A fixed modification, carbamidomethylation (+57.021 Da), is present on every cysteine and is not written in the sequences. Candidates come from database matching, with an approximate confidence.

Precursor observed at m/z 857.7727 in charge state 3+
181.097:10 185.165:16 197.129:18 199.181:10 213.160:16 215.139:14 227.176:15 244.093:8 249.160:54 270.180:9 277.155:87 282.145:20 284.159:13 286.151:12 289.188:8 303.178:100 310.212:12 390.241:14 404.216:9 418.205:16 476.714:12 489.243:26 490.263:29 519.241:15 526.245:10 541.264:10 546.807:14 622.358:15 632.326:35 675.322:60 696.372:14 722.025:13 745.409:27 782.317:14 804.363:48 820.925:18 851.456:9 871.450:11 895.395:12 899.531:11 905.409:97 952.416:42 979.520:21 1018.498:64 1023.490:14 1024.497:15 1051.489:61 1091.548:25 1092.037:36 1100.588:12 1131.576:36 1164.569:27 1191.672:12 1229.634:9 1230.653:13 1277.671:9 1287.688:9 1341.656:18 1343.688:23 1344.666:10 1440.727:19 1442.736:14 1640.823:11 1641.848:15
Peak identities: VL-CO internal at 185.17, LT-H2O internal at 197.13, LL-CO internal at 199.18, VL internal at 213.16, LT internal at 215.14, LL internal at 227.18, DQ internal at 244.09, a_2+ at 249.16, LGV internal at 270.18, b_2+ at 277.16, PPS internal at 282.15, y_2-NH3+ at 286.15, y_2+ at 303.18, b_3+ at 390.24, y_3+ at 418.21, y_4+ at 489.24, y_5+ at 675.32, y_6+ at 804.36, y_7+ at 905.41, y_8+ at 1018.50, y_20++ at 1091.55, y_9+ at 1131.58, y_10+ at 1230.65, y_11+ at 1287.69, b_13+ at 1341.66, b_14+ at 1440.73
Matches: {"LYIPPSPEGGCLGVLLTEWADQR": "confident, 99%"}
Mods: only the fixed ones | Elemental formula: C116H179N29O35S | Theoretical neutral mass: 2570.2839 Da | Mass error: +4.8 ppm | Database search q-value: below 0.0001 | Observed mass: 2570.296 Da

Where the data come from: The enzyme used for digestion was trypsin. The fragmentation method was HCD.